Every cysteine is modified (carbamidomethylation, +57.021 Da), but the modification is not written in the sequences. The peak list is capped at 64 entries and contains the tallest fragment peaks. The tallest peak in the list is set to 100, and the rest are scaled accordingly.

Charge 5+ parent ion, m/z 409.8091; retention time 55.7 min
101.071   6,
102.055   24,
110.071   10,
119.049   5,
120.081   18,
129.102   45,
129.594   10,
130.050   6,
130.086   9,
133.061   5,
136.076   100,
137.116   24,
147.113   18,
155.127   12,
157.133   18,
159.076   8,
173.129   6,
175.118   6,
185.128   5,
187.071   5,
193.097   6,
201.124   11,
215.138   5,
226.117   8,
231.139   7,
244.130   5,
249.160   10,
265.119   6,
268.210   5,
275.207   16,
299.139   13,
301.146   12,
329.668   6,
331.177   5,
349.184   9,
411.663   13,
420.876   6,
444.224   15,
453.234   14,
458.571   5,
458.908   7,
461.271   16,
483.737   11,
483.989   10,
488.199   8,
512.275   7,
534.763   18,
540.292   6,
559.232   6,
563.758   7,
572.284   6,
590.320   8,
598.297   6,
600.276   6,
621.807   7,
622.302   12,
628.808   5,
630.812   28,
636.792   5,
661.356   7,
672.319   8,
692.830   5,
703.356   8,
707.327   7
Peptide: LDKEN[Deamidated]AIDRAEQAEADKK - low; or LDKEN[Deamidated]ALDRAEQAEADKK - low
The I/L forms fit the peaks equally well.
Peaks accounted for for the leading candidate: 129.10 y(1)-H2O, 630.81 y(11) 2+, 102.06 imm. E, 147.11 y(1), 275.21 y(2), 461.27 y(4), 301.15 b(5) 2+, 622.30 y(11)-NH3 2+, 201.12 a(2), 129.59 y(2)-NH3 2+, 130.09 y(1)-NH3, 488.20 int. DKEN[Deamidated], 672.32 b(6), 621.81 y(11)-H2O 2+, 458.91 y(12) 3+ isotope, 661.36 y(6), 231.14 y(4) 2+, 101.07 imm. Q, 420.88 y(11) 3+, 331.18 y(6) 2+, 628.81 b(11) 2+, 458.57 y(12) 3+

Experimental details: Sample: Homo sapiens. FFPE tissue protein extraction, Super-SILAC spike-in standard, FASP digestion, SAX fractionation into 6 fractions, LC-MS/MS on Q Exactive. Experimental condition: material: prostate tissue (FFPE); method: Super-SILAC spike-in, Q Exactive; extract: whole cell protein extract, FASP, SAX fractionated. Proteins were subjected to digestion with trypsin. The technique used to fragment the peptides was HCD.